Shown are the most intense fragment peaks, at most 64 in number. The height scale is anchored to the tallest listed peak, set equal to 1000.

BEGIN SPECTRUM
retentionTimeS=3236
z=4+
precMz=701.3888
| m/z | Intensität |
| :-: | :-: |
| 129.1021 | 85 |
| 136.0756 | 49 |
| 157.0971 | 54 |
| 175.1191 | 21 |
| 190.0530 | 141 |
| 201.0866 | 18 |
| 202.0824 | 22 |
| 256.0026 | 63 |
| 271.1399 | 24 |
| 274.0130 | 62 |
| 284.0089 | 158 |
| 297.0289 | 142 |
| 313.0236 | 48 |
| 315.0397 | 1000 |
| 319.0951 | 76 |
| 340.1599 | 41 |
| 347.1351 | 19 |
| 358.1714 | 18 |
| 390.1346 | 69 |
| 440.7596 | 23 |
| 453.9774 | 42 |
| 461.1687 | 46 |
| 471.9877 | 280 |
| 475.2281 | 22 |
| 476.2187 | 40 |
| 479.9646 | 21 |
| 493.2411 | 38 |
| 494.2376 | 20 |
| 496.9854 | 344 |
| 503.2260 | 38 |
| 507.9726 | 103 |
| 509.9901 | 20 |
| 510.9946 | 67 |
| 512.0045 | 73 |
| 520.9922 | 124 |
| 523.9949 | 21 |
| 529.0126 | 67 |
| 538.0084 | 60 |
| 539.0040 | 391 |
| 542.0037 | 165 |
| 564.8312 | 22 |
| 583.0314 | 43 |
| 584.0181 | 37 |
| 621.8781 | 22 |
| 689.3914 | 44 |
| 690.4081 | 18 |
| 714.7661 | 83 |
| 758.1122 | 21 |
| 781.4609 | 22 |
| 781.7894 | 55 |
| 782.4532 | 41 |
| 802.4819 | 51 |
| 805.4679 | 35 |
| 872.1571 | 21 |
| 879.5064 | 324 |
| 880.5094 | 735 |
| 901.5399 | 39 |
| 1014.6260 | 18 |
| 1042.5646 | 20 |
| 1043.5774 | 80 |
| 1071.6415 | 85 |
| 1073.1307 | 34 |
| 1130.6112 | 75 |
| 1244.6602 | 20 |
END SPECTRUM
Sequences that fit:
#1 (ac)-M(ox)EAAAEPGNLAGVRHIILVLSGKGGVGK (90%)
Elemental formula: C122H208N36O37S
Calculated mass: 2801.5222 Da
Precursor error: +1.4 ppm
Matched intensity: 13%
Annotation: y(8) 689.3914; y(9) +L 802.4819; y(10) +V 901.5399; y(11) +L 1014.6260; y(22)^2 1071.6415; y(22)^3 714.7661; y(24)^3 +AE 781.4609; b(1) +(ac)-M(ox) 190.0530; b(2) +E 319.0951; b(3) +A 390.1346; b(4) +A 461.1687; y(1)-H2O 129.1021; y(24)^3 isotope 781.7894

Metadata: The sample was taken from Homo sapiens. The proteins had been digested by trypsin. Fragmented using HCD.